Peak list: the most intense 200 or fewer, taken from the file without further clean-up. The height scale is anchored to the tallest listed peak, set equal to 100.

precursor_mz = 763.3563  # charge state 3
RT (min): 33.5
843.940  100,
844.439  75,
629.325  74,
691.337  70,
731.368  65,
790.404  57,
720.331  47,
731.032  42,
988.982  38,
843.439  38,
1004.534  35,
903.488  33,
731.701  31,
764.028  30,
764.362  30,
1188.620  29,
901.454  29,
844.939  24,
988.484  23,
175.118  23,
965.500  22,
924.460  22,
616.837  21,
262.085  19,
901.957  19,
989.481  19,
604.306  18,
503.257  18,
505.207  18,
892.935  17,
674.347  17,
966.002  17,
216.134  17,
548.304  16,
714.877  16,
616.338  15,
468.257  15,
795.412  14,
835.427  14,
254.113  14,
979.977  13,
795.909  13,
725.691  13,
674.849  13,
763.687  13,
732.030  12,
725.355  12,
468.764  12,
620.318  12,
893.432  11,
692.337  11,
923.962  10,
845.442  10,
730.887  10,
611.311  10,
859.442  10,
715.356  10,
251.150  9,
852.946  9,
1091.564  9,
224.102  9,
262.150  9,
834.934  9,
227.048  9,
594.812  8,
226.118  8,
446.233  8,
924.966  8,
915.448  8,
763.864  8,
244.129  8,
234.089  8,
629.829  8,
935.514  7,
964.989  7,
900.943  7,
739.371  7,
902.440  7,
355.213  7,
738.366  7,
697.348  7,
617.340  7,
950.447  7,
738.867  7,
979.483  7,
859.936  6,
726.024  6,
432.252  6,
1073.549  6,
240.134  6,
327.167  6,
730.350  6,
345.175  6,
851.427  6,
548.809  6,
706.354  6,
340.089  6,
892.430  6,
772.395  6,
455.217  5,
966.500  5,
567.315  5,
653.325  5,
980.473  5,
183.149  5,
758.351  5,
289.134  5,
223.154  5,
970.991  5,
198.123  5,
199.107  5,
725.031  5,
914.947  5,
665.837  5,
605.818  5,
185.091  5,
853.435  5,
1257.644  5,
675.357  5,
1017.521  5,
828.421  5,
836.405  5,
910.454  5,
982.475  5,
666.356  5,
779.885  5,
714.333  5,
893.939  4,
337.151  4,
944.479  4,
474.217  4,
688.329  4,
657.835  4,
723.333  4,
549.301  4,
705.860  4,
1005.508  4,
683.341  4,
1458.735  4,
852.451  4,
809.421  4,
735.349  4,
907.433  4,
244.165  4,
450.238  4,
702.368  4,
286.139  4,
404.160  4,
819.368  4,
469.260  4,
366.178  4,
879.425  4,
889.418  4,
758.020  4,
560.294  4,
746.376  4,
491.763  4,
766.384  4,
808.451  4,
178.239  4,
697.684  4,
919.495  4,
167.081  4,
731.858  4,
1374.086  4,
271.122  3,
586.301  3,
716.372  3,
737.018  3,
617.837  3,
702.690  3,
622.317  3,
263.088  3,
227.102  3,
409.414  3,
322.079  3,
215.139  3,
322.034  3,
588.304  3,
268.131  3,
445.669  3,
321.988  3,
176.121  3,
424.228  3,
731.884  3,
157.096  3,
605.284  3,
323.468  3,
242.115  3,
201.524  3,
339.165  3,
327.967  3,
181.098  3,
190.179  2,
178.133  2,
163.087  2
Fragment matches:
y1: 175.118
y1 iso1: 176.121
a2: 234.089
b2: 262.085
b2 iso1: 263.088
y5++: 355.213
y7++: 468.257
b4: 505.207
y10-H3PO4++: 616.338
y10-H3PO4++ iso1: 616.837
y10-H3PO4++ iso2: 617.340
y10-H3PO4++ iso3: 617.837
y12-H3PO4++: 738.366
y12-H3PO4++ iso1: 738.867
y12-H3PO4++ iso2: 739.371
y14-H3PO4++: 843.439
y14++: 892.430
y15-H3PO4++: 900.943
y7: 935.514
y16-H3PO4++: 964.989
y8-H3PO4: 1004.534
ID: TC(cam)KDPIEDINS(ph)PEHIQRR (0.99)
Modified residues: carbamidomethylation on C2 and phosphorylation on S11
Chemical formula: C91H151N30O35PS
Error: +2.4 ppm
Cleavages seen: 5 of 17
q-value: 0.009
Source protein: Gamma-aminobutyric acid type B receptor subunit 2 (Gabbr2, Q80T41)
Location: 873-890

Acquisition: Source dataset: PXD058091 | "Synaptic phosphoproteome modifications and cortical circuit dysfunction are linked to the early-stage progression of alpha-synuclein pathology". The sample was taken from Mus musculus. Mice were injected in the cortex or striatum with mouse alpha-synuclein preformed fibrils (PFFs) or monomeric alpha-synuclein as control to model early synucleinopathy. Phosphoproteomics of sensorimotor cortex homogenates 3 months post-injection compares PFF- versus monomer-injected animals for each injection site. The sample: strain: C57; material: sensorimotor cortex homogenate; treatment: alpha-synuclein preformed fibrils; time: 3 months post-injection; extract: phosphopeptide enrichment (PolyMAC). The sample was digested using trypsin. Measured on Orbitrap Fusion Lumos (HCD).